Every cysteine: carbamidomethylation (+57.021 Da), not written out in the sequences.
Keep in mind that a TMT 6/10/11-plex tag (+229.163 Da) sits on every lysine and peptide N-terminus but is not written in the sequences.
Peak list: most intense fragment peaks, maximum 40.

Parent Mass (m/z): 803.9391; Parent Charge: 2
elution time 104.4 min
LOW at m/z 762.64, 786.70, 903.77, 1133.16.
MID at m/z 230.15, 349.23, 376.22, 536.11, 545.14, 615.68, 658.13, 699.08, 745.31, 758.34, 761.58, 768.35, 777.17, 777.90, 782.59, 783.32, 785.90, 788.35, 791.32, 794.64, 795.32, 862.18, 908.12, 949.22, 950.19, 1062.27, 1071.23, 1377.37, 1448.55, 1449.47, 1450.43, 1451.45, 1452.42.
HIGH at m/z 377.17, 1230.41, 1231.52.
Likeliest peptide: FPALSYYCK - 0.99
Mods: only the fixed ones
Formula: C71[13C]8H117N13[15N]2O18S
Monoisotopic mass: 1605.8631 Da
Cleavages seen: 7 of 8
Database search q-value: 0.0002
From protein: Phosphatidylinositol-3-phosphate phosphatase MTMR7 (Mtmr7, Q9Z2C9)
Protein's organism: Mus musculus
Order not fixed by the main ion series: P2-A3
Assigned peaks: 1230.41 y8; 377.17 b1; 1231.52 y8 M+1; 949.22 y5; 794.64 p-H2O^2; 658.13 b4; 536.11 y2; 699.08 y3; 615.68 y8^2; 1062.27 y6; 862.18 y4; 545.14 b3; 745.31 b5; 376.22 y1; 950.19 y5 M+1; 1071.23 b7

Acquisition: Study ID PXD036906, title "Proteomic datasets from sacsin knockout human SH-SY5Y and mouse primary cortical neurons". The material is from Mus musculus. Digestion enzyme: trypsin. Tandem mass spectra were obtained by CID. Expect fragment mass errors of up to 0.5 m/z.